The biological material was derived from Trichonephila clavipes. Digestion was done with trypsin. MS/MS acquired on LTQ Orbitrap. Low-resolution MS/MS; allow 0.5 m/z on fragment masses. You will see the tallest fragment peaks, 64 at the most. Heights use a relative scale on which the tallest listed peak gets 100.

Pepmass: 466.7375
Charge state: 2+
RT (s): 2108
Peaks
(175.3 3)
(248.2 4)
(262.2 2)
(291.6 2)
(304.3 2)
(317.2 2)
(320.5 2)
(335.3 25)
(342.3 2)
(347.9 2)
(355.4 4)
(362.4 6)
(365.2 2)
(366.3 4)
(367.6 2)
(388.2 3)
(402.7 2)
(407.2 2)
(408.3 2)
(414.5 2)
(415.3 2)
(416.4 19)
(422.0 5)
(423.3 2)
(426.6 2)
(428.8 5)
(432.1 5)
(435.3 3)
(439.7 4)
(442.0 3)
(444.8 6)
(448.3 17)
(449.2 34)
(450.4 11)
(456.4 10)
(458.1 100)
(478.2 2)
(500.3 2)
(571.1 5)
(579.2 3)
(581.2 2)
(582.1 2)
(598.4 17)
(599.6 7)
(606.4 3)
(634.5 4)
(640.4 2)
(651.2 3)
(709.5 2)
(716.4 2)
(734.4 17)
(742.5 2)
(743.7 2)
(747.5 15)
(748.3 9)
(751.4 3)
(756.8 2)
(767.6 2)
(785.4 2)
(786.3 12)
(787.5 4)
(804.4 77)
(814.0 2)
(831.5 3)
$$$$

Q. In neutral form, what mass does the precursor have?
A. It is 931.460 Da, since (m/z − 1.00728) × 2 gives that value.

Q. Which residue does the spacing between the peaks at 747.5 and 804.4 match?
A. The gap equals 56.9 and corresponds to glycine (G), which has a residue mass of 57.0.

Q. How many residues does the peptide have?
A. Residue count: 9.

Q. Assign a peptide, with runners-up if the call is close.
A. KGPAEDSTK
Confidence in the match: confident

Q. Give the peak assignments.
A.
y2 248.2
y3 335.3
y4 450.4
precursor-H2O++ 458.1
y5 579.2
b6 598.4
y7 747.5
y7 M+1 748.3
b8 786.3
y8 804.4